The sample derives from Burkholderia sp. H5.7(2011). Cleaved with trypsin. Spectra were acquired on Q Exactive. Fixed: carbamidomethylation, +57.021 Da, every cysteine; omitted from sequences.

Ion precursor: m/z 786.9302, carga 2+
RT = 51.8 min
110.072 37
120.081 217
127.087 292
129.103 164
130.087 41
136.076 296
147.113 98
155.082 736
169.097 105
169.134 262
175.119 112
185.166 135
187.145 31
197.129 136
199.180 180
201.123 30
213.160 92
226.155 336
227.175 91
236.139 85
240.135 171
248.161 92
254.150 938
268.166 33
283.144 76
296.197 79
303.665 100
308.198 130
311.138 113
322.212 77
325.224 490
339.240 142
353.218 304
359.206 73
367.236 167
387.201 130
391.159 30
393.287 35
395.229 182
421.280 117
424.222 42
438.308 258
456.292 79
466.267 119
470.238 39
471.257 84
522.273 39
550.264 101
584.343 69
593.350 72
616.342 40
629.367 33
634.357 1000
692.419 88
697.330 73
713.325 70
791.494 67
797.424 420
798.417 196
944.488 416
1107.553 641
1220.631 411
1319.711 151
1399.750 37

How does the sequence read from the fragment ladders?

From precursor m/z 786.9302 and charge 2+, the neutral mass comes to 1571.846 Da.

From a start of water plus a proton (19.018), the y ions read from the C-terminal end:
y1 147.113: +128.095 = K
y2 248.161: +101.048 = T
y3 395.229: +147.068 = F
y4 466.267: +71.038 = A
y6 634.357: +168.090 = possibly A + P
y7 797.424: +163.067 = Y
y8 944.488: +147.064 = F
y9 1107.553: +163.065 = Y
y10 1220.631: +113.078 = L/I
y11 1319.711: +99.080 = V
Subtract the last y ion from the whole peptide (MH+): 253.14 = possibly P + R

b ladder (N-terminus first), start = proton (1.007):
b2 155.082: +154.075 = possibly G + P
b3 254.150: +99.068 = V
b4 353.218: +99.068 = V
b6 629.367: +276.149 = possibly L/I + Y

These singly charged ions give only part of the sequence: [154.075 Da]VVLYFY[168.090 Da]AFTK. Read L as L or I.

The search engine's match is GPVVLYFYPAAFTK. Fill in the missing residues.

GP weighs 154.074, for the gap of 154.075.
PA weighs 168.090, for the gap of 168.090.
Peptide mass: 1571.839 Da (calculated).

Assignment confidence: 0.99
Ions assigned: imm(F) 120.081; a2 127.087; y1-H2O 129.103; y1-NH3 130.087; imm(Y) 136.076; y1 147.113; b2 155.082; int. PA 169.097; int. PV-CO 169.134; int. VL-CO 185.166; int. PV 197.129; int. VL 213.160; a3 226.155; b3-H2O 236.139; int. PAA 240.135; y2 248.161; b3 254.150; int. YF-CO 283.144; int. PVV 296.197; int. YF 311.138; a4 325.224; b4 353.218; int. PAAF 387.201; y3 395.229; int. LYF 424.222; y4 466.267; y6-H2O 616.342; b6 629.367; y6 634.357; y7 797.424; y8 944.488; y9 1107.553; y10 1220.631; y11 1319.711